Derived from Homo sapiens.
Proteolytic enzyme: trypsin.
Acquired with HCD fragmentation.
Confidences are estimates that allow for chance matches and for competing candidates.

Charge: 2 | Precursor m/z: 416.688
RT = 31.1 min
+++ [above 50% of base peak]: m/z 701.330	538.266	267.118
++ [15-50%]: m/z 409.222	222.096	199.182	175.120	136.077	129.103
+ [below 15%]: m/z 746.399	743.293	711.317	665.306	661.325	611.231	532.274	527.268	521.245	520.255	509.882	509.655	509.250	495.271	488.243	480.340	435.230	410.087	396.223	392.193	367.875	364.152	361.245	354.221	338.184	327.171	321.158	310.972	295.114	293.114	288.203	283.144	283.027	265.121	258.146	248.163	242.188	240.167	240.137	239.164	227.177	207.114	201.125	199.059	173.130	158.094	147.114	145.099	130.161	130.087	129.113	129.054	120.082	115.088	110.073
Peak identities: y1 +R at 175.12, y2 +Y at 338.18, y3 +A at 409.22, y4 +E at 538.27, y5 +Y at 701.33, b2 +MY at 295.11, y1-NH3 at 158.09, y2-NH3 at 321.16, y3-NH3 at 392.19, y4-H2O at 520.26, y4-NH3 at 521.25, a2 at 267.12, int. YE-CO at 265.12, int. YE at 293.11, int. YEA at 364.15, immonium R at 129.11, immonium Y at 136.08
Candidate peptides:
  MYEAYR, probability 0.99
Bonds covered: 5 of 5
Protein match: Protein salvador homolog 1 (SAV1, Q9H4B6)
Protein positions: 353-358
Organism: Homo sapiens
Observed mass: 831.361 Da
Residues whose order the peaks leave open: none